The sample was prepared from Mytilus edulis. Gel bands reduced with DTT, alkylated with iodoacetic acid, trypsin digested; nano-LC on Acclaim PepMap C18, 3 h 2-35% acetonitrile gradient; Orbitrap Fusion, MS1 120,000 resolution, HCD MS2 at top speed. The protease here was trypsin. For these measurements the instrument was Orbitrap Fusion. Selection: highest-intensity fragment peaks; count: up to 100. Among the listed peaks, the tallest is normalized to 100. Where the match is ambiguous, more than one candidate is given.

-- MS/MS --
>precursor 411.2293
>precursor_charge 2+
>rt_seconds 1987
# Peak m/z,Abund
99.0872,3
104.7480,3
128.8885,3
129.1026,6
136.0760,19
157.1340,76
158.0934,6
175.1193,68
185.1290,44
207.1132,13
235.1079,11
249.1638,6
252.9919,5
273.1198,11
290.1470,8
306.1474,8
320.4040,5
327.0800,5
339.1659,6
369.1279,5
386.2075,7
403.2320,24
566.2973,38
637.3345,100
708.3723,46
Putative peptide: LAAYIDR
Est. probability: 99%
Mods: none; Elemental formula: C37H60N10O11; Order not shown by the fragments: none
Fragment assignments:
m/z 136.0760: imm Y
m/z 157.1340: a_2
m/z 158.0934: y_1-NH3
m/z 175.1193: y_1
m/z 185.1290: b_2
m/z 207.1132: internal AY-CO
m/z 235.1079: internal AY
m/z 273.1198: y_2-NH3
m/z 290.1470: y_2
m/z 306.1474: internal AAY
m/z 386.2075: y_3-NH3
m/z 403.2320: y_3
m/z 566.2973: y_4
m/z 637.3345: y_5
m/z 708.3723: y_6